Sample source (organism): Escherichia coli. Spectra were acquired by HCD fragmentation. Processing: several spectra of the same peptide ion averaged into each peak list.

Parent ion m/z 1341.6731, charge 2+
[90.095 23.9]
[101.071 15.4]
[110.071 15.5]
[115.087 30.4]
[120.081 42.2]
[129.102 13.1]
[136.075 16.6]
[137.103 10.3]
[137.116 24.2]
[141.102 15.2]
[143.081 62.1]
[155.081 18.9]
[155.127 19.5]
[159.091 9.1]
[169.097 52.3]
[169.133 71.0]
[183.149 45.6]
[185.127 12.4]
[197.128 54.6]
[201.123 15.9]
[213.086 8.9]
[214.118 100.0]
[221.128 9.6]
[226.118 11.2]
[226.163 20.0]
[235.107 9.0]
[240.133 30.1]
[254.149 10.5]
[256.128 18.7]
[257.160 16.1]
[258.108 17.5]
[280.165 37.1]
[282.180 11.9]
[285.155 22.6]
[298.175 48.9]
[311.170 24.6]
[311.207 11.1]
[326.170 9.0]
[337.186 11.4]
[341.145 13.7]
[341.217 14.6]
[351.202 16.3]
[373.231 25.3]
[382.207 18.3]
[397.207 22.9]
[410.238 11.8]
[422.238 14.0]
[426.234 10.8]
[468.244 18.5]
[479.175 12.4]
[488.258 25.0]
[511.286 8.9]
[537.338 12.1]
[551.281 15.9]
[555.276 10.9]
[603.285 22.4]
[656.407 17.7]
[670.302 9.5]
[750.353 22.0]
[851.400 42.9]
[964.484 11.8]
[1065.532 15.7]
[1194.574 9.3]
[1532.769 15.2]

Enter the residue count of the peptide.
Residue count: 26.

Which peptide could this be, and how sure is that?
AAAAPVTGPLADDPIQETITFDDFAK[+8.0142] (0.99)

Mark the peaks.
101.071 immonium Q; 115.087 a2; 120.081 immonium F; 137.116 y1-H2O; 143.081 b2; 155.127 y1; 214.118 b3; 226.163 y2; 240.133 internal-AAP; 256.128 internal-TGP; 257.160 a4; 280.165 internal-PVT-H2O; 282.180 internal-PLA; 285.155 b4; 298.175 internal-PVT; 311.170 internal-AAAP; 326.170 internal-DPI; 373.231 y3; 382.207 b5; 397.207 internal-PLAD; 468.244 internal-PIQE; 479.175 internal-TFDD; 488.258 y4; 603.285 y5; 750.353 y6; 851.400 y7; 964.484 y8; 1065.532 y9; 1194.574 y10; 1532.769 y13

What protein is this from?
Methionine--tRNA ligase (metG, P00959), residues 553 to 578.

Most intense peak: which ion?
Assignment for m/z 214.118: b3, i.e. the first 3 residues (AAA), charge 1+.

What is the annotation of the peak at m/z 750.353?
The ion observed at m/z 750.353 is y6. It represents the last 6 residues (FDDFAK), charge 1+.